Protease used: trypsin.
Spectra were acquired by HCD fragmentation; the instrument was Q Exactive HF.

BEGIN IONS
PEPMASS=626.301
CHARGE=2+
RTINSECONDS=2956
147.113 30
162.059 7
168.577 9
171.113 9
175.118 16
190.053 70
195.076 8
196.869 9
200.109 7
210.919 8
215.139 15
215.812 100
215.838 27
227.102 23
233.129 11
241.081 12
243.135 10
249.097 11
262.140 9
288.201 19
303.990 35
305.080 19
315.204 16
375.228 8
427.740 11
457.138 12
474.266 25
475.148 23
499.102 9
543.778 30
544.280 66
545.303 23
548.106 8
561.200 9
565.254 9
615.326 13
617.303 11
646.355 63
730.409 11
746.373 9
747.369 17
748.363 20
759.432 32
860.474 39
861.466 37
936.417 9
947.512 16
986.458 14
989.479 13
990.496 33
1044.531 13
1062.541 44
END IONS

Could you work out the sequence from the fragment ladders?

A neutral mass of 1250.587 Da follows from the precursor at m/z 626.301 with charge 2+.

Here is the y series, read from the C-terminus and starting from water plus a proton (19.018):
y1 175.118: +156.100 = R
y2 288.201: +113.083 = L/I
y 474.266: +186.065 = a gap, perhaps W, or A + D, or E + G
y 545.303: +71.037 = A
y 646.355: +101.052 = T
y 759.432: +113.077 = L/I
y 860.474: +101.042 = T
y 947.512: +87.038 = S
y 1062.541: +115.029 = D
Intact peptide (MH+) less the final y ion: 189.05 = M(+15.99) with the terminal +42.01

b ladder (N-terminus first), start = proton (1.007):
b1 190.053: +189.046 = M(+15.99) with the terminal +42.01
b2 305.080: +115.027 = D

Result: [Acetyl]-M[Oxidation]DSTLTA[gap 186.065]LR, incomplete where a mass is shown. Mass does not tell L from I, so L stands for either.

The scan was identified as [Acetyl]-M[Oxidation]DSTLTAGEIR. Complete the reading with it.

186.065: GE, 186.064 by calculation
Its calculated mass is 1250.581 Da, and the precursor gives 1250.587.

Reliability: 99%
Ion assignments: 175.12 y1, 288.20 y2, 474.27 y4, 545.30 y5, 646.36 y6, 759.43 y7, 860.47 y8, 947.51 y9, 1062.54 y10, 190.05 b1, 305.08 b2, 1044.53 y10-H2O, 241.08 b2-CH4SO, 475.15 b4-H2O, 162.06 a1